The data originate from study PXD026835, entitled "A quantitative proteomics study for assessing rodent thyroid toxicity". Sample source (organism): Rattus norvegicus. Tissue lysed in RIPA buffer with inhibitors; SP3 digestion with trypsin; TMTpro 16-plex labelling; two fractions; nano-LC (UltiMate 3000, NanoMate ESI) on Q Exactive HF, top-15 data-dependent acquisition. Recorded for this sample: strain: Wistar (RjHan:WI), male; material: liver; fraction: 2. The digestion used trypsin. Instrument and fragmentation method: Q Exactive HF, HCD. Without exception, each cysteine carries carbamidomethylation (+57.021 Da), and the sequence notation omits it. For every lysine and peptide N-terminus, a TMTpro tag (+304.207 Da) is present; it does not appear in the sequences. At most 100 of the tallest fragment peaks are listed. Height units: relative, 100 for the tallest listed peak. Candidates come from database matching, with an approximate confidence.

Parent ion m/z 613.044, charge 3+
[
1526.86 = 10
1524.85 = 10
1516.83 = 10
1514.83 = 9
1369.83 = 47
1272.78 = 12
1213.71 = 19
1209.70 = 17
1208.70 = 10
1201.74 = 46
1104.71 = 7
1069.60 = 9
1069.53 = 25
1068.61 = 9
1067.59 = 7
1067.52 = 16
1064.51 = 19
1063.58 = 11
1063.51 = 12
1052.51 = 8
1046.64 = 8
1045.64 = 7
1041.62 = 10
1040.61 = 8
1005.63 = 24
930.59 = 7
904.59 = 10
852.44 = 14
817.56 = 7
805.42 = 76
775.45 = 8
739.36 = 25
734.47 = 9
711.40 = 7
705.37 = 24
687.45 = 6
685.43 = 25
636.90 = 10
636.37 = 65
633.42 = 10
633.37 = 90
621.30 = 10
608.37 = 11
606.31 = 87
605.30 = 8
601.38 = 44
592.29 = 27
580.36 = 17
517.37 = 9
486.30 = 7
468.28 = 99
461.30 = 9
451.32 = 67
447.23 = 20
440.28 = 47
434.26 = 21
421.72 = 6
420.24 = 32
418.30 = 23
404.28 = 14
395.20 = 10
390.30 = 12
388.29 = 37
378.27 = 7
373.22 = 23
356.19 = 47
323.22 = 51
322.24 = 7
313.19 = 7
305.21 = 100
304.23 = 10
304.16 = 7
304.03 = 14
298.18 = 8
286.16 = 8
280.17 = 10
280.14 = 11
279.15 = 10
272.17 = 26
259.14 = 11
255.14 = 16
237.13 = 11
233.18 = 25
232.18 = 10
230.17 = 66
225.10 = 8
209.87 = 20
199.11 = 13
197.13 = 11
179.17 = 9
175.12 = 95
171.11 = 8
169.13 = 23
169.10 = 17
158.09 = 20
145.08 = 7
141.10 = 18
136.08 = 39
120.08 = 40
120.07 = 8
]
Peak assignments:
m/z 175.12: y1
m/z 272.17: y2
m/z 817.56: y4
m/z 904.59: y5
m/z 1005.63: y6
m/z 1104.71: y7
m/z 601.38: y8++
m/z 636.90: y9++
m/z 685.43: y10++
m/z 468.28: b1
m/z 636.37: b3
m/z 158.09: y1-NH3
m/z 255.14: y2-NH3
m/z 687.45: y3-NH3
m/z 440.28: a1
m/z 608.37: a3
m/z 280.17: int. PVT-H2O
m/z 298.18: int. PVT
m/z 734.47: int. TSLK
m/z 136.08: imm. Y
m/z 305.21: intact tag
What it could be:
  YPAPVTSLKPR [99%]
Modified residues: only the fixed ones; Elemental formula: C73[13C]14H143N17[15N]4O21; Calculated mass: 1836.1118 Da; Intensity explained: 31%; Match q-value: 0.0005; Protein match: Dimethylglycine dehydrogenase, mitochondrial (Dmgdh, Q63342); Location: 208-218; Protein's organism: Rattus norvegicus; Residues the ladder does not order: L8-K9